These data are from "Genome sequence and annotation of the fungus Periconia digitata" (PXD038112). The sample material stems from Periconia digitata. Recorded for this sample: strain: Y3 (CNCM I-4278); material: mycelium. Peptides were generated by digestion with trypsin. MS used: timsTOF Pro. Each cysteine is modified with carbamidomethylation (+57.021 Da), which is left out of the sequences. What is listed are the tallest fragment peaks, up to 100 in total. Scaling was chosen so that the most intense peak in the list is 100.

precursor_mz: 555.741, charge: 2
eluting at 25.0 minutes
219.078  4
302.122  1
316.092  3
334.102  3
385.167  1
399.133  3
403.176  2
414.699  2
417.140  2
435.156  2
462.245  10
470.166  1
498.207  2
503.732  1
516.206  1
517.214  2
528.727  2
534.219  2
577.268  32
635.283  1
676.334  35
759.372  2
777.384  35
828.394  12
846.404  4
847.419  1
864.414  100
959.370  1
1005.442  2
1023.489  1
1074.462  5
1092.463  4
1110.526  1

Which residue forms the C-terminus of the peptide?
R (arginine).

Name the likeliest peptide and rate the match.
DMSTVDWTR
Confidence: very high, 99%
Alternatives: nothing close

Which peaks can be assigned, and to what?
462.245 y3
577.268 y4
676.334 y5
777.384 y6
864.414 y7
334.102 b3
435.156 b4
534.219 b5
759.372 y6-H2O
846.404 y7-H2O
316.092 b3-H2O
417.140 b4-H2O
516.206 b5-H2O
219.078 a2
403.176 int STVD

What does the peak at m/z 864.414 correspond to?
m/z 864.414 corresponds to y7, i.e. the last 7 residues (STVDWTR), charge 1+.

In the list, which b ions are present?
b3, b4 and b5.